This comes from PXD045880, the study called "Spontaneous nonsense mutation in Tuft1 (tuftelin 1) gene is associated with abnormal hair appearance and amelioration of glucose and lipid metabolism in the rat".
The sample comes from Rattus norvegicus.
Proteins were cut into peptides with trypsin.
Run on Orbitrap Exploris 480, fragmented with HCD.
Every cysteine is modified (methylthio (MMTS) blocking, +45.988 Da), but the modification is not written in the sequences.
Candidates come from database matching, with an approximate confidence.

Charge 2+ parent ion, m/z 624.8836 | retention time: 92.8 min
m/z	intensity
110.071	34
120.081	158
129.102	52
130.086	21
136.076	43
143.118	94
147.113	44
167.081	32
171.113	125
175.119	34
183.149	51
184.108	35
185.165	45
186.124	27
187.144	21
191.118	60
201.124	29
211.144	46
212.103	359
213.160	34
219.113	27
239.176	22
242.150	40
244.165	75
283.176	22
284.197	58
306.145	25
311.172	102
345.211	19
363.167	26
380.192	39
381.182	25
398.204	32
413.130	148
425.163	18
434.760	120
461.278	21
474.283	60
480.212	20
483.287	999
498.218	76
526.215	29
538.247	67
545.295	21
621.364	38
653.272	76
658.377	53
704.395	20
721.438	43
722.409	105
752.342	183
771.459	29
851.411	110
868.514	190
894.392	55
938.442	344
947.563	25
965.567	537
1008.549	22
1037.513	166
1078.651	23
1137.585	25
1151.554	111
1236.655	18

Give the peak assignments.
129.102 y1-H2O; 130.086 y1-NH3; 143.118 a2; 147.113 y1; 171.113 b2; 183.149 IP-CO internal; 211.144 IP internal; 244.165 y2; 284.197 b3; 345.211 y3; 434.760 y8++; 474.283 y9-H2O++; 483.287 y9++; 545.295 y5; 621.364 PPILAE internal; 658.377 y6; 771.459 y7; 868.514 y8; 947.563 y9-H2O; 965.567 y9; 1078.651 y10

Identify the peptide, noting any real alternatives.
1. GIIPPILAETPK: almost certain

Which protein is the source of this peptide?
Mitochondrial 2-oxodicarboxylate carrier (Slc25a21, Q99JD3), residues 74 to 85.

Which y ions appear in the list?
y1, y2, y3, y5, y6, y7, y8, y9 and y10.

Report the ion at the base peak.
Peak m/z 483.287 -> y9++: the last 9 residues (PPILAETPK), charge 2+.

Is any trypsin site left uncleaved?
No missed cleavages.